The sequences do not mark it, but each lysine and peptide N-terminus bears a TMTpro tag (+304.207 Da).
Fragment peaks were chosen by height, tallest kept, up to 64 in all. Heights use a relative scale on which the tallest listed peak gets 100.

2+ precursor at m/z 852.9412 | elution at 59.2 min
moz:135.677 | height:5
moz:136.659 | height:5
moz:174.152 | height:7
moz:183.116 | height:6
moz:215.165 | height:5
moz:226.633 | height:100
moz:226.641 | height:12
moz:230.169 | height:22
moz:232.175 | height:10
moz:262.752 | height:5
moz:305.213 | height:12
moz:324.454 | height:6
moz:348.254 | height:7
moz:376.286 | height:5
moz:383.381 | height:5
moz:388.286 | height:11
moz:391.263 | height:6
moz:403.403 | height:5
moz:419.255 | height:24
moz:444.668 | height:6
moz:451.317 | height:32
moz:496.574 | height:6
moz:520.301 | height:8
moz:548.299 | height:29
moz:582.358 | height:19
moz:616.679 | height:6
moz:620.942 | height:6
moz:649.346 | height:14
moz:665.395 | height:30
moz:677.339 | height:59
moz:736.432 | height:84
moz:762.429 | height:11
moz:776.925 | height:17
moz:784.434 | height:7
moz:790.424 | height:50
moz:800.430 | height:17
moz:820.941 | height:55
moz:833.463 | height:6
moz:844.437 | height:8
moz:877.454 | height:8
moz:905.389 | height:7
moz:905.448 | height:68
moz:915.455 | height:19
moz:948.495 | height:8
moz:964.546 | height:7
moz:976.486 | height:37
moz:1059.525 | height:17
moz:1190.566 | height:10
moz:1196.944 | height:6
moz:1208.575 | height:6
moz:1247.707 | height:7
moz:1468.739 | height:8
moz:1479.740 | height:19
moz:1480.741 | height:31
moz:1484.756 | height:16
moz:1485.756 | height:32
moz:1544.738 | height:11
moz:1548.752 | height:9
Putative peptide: NEELDAM[Oxidation]MK, good
Modifications: oxidation on M7
Calculated monoisotopic mass: 1703.8719 Da
Cleavages seen: 8 of 8
Measured neutral mass: 1703.868 Da
Identified fragments: 451.32 [y1] | 582.36 [y2] | 800.43 [y4] | 915.46 [y5] | 419.26 [b1] | 548.30 [b2] | 677.34 [b3] | 790.42 [b4] | 905.45 [b5] | 976.49 [b6] | 665.40 [y3-CH4SO] | 736.43 [y4-CH4SO] | 964.55 [y6-CH4SO] | 1059.53 [b7-CH4SO] | 1190.57 [b8-CH4SO] | 391.26 [a1] | 520.30 [a2] | 649.35 [a3] | 762.43 [a4] | 877.45 [a5] | 948.50 [a6] | 820.94 [precursor-CH4SO++] | 305.21 [whole tag]

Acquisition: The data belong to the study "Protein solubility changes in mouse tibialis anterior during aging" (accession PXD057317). The specimen is from Mus musculus. Tissue fractions run on short SDS gels, in-gel trypsin digestion, 18-plex TMT labelling, pooled, basic pH reverse-phase HPLC fractionation, nano C18 LC-MS/MS (90 min) on Orbitrap Exploris 480, data-dependent HCD. Sample details: material: tibialis anterior muscle; fraction: 42. The proteins underwent trypsin digestion. Instrument = Orbitrap Exploris 480; fragmentation = HCD.